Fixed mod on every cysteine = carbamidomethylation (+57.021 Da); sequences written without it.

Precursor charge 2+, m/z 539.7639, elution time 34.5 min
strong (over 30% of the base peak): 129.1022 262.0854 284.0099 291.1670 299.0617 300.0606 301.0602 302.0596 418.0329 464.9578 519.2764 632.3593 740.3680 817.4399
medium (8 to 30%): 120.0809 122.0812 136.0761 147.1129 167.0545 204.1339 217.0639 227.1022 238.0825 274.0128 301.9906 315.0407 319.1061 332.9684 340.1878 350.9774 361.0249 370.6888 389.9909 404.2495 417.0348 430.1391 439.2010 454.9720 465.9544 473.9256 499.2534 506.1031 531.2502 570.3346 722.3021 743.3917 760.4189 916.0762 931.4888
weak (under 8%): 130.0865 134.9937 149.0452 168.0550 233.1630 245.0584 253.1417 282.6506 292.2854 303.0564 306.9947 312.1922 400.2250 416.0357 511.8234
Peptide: M[Oxidation]NGQLDLSGK (prob. 0.99)
Formula: C43H75N13O17S
Calculated mass: 1077.5125 Da
Error: +0.7 ppm
Intensity explained: 33%
Bond coverage: 9 of 9
Protein match: Protein TFG (TFG, Q92734)
Location: 1-10
Species: Homo sapiens
Observed mass: 1077.513 Da
Fragment ions:
129.1022: y1-18
130.0865: y1-17
147.1129: y1
204.1339: y2
245.0584: b2-17
262.0854: b2
291.1670: y3
319.1061: b3
404.2495: y4
430.1391: b4-17
519.2764: y5
531.2502: precursor-17^2
632.3593: y6
743.3917: y7-17
760.4189: y7
817.4399: y8
931.4888: y9

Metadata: This sample is of Homo sapiens origin. Protein cleavage by trypsin. Frag. method: HCD.